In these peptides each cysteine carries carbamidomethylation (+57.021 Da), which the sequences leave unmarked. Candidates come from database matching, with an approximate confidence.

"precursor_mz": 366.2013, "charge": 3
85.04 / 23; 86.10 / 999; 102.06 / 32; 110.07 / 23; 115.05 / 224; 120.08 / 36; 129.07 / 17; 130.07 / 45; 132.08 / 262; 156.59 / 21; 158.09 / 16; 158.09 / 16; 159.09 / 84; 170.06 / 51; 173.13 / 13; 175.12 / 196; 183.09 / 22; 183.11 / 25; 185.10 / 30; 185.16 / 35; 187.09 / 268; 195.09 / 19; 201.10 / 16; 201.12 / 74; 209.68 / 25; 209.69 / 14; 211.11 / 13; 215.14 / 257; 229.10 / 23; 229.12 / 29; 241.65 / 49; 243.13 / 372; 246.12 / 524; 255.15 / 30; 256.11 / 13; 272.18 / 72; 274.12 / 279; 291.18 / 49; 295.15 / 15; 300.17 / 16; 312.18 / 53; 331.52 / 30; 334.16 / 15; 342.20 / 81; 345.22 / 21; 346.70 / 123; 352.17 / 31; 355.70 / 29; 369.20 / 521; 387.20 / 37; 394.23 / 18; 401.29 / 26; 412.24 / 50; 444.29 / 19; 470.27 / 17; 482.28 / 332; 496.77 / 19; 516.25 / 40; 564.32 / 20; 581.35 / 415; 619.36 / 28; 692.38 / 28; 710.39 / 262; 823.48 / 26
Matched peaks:
y1 175.12
y2 312.18
y2(2+) 156.59
y3 369.20
y3(2+) 185.10
y4 482.28
y4(2+) 241.65
y5 581.35
y5(2+) 291.18
y6 710.39
y6(2+) 355.70
y7 823.48
y7(2+) 412.24
b2 274.12
b3 387.20
b4 516.25
y1-NH3 158.09
y2-NH3 295.15
y3-NH3 352.17
y5-NH3 564.32
y6-H2O 692.38
y6-H2O(2+) 346.70
y8-NH3(2+) 496.77
b2-H2O 256.11
a2 246.12
internal-GH 195.09
internal-EV-CO 201.12
internal-EV-H2O 211.11
internal-IE-CO 215.14
internal-EV 229.12
internal-IE 243.13
internal-WI-CO 272.18
internal-WI 300.17
internal-IEV 342.20
L/I immonium 86.10
E immonium 102.06
H immonium 110.07
W immonium 159.09
Proposed sequence: SWIEVIGHR
Assignment confidence: 99%
Elemental formula: C50H77N15O13
Calculated mass: 1095.5825 Da
Intensity explained: 80%
Cleavages seen: 7 of 8
Observed mass: 1095.582 Da

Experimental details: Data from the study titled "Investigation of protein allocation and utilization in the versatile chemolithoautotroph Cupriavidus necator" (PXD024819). The biological material was derived from Cupriavidus necator H16. The sample: strain: H16 (DSM 428); genome: GCA_000009285.2; material: whole cells; setting: chemostat steady state; medium: minimal medium, ammonium limitation (fructose carbon source); dilution rate: 0.25 per hour. Enzyme: trypsin. Fragmentation: HCD; instrument: Q Exactive HF.